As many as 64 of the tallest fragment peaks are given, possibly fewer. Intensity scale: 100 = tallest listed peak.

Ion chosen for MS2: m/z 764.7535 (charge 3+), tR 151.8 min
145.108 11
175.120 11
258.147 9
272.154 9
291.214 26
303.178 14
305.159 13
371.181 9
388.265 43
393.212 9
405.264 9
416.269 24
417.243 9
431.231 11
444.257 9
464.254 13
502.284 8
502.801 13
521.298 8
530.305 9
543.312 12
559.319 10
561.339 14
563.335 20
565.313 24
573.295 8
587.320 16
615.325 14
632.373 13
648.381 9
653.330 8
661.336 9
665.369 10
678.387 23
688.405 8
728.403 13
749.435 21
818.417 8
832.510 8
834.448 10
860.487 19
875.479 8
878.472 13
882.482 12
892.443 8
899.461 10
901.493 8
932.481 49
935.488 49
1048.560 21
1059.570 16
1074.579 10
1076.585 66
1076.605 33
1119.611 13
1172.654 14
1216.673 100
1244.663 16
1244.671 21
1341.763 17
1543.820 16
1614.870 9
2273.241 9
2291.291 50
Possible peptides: {"[iTRAQ4plex]-GTLFLREDPAIGEAITAAFR": "99%"}
Modified residues: an iTRAQ 4-plex tag on the N-terminus
Molecular formula: C101[13C]3H166N27[15N]O30
Theoretical neutral mass: 2291.2396 Da
Matched intensity: 52%
Backbone bonds with an ion: 14 of 19
Peak annotations: whole tag 145.108, y1 175.120, b2 303.178, y2-NH3 305.159, a3 388.265, b3 416.269, y8-NH3++ 431.231, y4 464.254, b4 563.335, y5 565.313, b9++ 587.320, y6 678.387, y7 749.435, b6 832.510, y8 878.472, y9 935.488, y10 1048.560, b19++ 1059.570, b8 1076.585, y11 1119.611, y12 1216.673, b10 1244.671, b13 1543.820, b14 1614.870

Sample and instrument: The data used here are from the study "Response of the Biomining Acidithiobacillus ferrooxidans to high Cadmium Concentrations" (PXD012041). The sample analysed here came from Acidithiobacillus ferrooxidans ATCC 53993. The sample: strain: ATCC 53993; material: cells; itraq mix: control (114), adapted to 100 mM CdSO4 (115), 60 min shock in 75 mM CdSO4 (116). Digestion was done with trypsin. Mass spectrometer used: TripleTOF 5600.